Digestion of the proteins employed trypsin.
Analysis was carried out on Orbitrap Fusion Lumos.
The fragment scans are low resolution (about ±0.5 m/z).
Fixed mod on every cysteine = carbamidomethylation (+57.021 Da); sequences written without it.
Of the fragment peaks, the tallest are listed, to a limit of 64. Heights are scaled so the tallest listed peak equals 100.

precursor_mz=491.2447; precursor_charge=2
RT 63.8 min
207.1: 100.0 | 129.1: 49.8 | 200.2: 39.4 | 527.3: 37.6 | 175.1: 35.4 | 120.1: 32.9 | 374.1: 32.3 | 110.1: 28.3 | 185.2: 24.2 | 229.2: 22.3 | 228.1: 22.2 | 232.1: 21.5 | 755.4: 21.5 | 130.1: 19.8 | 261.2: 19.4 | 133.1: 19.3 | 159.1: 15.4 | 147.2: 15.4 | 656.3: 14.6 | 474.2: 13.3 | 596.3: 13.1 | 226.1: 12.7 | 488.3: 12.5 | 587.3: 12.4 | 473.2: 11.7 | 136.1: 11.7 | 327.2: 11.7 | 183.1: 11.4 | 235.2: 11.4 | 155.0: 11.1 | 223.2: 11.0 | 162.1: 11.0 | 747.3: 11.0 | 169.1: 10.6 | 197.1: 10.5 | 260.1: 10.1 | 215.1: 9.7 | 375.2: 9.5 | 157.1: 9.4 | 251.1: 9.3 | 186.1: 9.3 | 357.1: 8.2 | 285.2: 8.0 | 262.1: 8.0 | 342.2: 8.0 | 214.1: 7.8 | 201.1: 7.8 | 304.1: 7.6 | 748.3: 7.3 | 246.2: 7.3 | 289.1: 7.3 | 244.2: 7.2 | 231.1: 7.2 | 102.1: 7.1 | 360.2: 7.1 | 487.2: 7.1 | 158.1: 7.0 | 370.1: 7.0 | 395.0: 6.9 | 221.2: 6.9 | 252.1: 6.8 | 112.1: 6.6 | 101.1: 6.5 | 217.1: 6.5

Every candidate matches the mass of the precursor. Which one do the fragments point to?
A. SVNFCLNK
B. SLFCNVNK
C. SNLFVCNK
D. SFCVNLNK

D, sequence SFCVNLNK. Count of matched b and y ions: 3 for A, 5 for B, 3 for C and 9 for D.

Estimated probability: 99%
Fragment assignments:
y1	147.2
y2	261.2
y3	374.1
y4	488.3
y5	587.3
y6	747.3
b2	235.2
b3	395.0
y1-H2O	129.1
y2-NH3	244.2
y3-NH3	357.1
b2-H2O	217.1
a2	207.1
F immonium	120.1
y3 iso1	375.2